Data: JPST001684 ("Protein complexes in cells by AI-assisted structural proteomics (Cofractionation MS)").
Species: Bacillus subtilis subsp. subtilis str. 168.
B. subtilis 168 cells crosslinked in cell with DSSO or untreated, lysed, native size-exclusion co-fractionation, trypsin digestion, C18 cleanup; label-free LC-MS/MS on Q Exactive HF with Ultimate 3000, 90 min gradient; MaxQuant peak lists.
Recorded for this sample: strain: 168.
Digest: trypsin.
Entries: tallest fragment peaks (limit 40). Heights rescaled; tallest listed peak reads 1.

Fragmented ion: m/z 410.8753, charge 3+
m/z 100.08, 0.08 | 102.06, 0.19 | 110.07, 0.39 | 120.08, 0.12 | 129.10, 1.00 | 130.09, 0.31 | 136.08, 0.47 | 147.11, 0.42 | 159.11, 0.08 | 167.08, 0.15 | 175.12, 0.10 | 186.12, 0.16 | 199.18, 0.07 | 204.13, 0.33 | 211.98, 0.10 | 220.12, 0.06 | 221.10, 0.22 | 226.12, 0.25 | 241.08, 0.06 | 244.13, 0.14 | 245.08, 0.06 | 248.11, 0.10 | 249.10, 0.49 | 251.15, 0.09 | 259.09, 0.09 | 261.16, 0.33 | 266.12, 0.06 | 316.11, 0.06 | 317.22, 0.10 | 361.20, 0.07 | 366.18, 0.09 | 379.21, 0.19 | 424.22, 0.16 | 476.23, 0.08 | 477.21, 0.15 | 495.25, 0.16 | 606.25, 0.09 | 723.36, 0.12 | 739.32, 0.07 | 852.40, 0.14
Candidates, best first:
- IQHLDEAYNK [firm, 99%]
Molecular formula: C54H83N15O18
Error: +0.0 ppm
Matched intensity: 57%
Cleavages seen: 6 of 9
Source protein: Uncharacterized protein YvfG (yvfG, P71066)
Protein's organism: Bacillus subtilis
Residues whose order the peaks leave open: I1-H3, D5-E6
Fragment assignments:
immonium E: 102.06
immonium H: 110.07
y1-H2O+: 129.10
y1-NH3+: 130.09
immonium Y: 136.08
y1+: 147.11
y2-NH3+: 244.13
y2+: 261.16
int DEA: 316.11
b3-H2O+: 361.20
int HLD: 366.18
b3+: 379.21
y3+: 424.22
y4+: 495.25
y6+: 739.32
y7+: 852.40